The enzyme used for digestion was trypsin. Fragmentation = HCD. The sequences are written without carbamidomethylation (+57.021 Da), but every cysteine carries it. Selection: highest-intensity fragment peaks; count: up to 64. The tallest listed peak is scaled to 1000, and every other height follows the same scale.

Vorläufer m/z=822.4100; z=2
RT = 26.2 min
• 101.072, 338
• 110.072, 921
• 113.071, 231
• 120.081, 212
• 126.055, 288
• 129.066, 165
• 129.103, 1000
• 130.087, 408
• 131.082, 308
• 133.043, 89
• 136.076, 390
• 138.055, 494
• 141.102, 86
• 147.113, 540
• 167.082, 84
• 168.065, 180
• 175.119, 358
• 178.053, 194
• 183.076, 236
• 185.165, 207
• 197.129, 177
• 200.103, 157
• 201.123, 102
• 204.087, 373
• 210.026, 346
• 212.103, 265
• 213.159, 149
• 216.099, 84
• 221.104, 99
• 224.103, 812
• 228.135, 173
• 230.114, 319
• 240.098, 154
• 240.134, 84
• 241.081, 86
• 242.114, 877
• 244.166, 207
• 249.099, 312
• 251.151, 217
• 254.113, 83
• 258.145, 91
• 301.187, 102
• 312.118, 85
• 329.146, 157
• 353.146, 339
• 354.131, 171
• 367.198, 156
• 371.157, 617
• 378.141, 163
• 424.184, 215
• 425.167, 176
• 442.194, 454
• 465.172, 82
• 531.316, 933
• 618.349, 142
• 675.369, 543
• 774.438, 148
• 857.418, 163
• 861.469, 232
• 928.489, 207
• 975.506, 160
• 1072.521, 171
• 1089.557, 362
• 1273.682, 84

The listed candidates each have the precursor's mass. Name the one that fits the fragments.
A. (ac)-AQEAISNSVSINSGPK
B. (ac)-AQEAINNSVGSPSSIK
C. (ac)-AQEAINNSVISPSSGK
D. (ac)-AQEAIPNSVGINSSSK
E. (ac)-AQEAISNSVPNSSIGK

(ac)-AQEAINNSVGSPSSIK, labeled B.

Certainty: good
Assignments:
* 101.072 = Imm-Q
* 129.103 = y1-H2O
* 130.087 = y1-NH3
* 147.113 = y1
* 201.123 = internal SI
* 224.103 = b2-H2O
* 228.135 = internal IN
* 242.114 = b2
* 329.146 = internal QEA
* 353.146 = b3-H2O
* 354.131 = b3-NH3
* 371.157 = b3
* 424.184 = b4-H2O
* 425.167 = b4-NH3
* 442.194 = b4
* 531.316 = y5
* 618.349 = y6
* 675.369 = y7
* 774.438 = y8
* 861.469 = y9
* 975.506 = y10
* 1072.521 = y11-NH3
* 1089.557 = y11
* 1273.682 = y13